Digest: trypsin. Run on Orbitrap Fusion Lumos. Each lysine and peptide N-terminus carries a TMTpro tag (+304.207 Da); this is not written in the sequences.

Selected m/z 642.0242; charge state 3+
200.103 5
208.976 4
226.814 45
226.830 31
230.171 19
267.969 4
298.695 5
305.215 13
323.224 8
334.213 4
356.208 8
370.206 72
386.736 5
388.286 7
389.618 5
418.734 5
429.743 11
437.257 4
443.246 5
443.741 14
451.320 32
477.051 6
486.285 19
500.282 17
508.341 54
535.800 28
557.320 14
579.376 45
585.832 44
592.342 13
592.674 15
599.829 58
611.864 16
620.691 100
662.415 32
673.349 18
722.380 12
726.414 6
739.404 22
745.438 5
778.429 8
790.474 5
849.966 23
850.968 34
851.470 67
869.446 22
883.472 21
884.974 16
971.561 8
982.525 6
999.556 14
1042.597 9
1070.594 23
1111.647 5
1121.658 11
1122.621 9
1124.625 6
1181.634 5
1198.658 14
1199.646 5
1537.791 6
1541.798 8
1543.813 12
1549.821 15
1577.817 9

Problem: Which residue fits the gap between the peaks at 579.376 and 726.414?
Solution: A gap of 147.038 fits methionine (M) with oxidation, residue mass 147.035.

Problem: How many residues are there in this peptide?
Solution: It contains 11 residues.

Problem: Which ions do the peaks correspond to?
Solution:
mz,ion
305.215,cleaved tag
370.206,b3++
443.741,b4++
451.320,y1
500.282,b5++
508.341,y2
535.800,b6++
579.376,y3
599.829,b7++
620.691,precursor-CH4SO+++
662.415,y4-CH4SO
673.349,b8++
722.380,b3-NH3
726.414,y4
739.404,b3
790.474,y5-CH4SO
869.446,b4-NH3
971.561,a5
982.525,b5-NH3
999.556,b5
1042.597,a6
1070.594,b6
1121.658,y8-CH4SO
1181.634,b7-NH3
1198.658,b7

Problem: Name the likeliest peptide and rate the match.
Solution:
* RYDFLAQM[Oxidation]AGK | confident

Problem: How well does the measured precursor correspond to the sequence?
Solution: The mass error is -1.3 ppm, as the calculated m/z is 642.0251.